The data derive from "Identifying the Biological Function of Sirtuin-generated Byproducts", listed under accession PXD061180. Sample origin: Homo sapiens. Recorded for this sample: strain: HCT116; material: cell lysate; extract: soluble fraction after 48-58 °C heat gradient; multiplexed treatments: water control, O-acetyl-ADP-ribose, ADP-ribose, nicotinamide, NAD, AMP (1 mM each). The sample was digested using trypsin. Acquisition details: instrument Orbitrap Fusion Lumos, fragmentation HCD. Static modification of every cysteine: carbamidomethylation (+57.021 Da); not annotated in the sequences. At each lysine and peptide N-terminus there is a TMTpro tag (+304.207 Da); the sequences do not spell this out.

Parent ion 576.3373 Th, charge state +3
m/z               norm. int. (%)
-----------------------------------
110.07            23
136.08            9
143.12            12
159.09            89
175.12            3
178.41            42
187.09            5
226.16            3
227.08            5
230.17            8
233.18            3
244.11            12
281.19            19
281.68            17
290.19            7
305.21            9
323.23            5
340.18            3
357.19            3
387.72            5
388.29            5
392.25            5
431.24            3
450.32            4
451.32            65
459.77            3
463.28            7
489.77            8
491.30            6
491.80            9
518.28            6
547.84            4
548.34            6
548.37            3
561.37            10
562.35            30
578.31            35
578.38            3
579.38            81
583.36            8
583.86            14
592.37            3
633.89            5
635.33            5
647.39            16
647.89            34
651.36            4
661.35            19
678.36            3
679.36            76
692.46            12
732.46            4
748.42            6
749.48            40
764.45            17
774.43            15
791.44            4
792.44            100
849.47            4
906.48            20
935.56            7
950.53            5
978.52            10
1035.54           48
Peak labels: 451.32: y1+, 226.16: y1++, 579.38: y2+, 290.19: y2++, 692.46: y3+, 749.48: y4+, 935.56: y5+, 392.25: b1+, 463.28: b2+, 578.31: b3+, 679.36: b4+, 792.44: b5+, 978.52: b6+, 1035.54: b7+, 561.37: y2-H2O+, 562.35: y2-NH3+, 281.68: y2-NH3++, 732.46: y4-NH3+, 459.77: y5-NH3++, 661.35: b4-H2O+, 774.43: b5-H2O+, 651.36: a4+, 764.45: a5+, 950.53: a6+, 244.11: internal WG, 357.19: internal LWG, 159.09: immonium W, 305.21: intact tag
Top hit: SADTLWGIQK 99%
Share of listed intensity explained: 70%; Source protein: L-lactate dehydrogenase A chain (LDHA, P00338); Order not fixed by the main ion series: none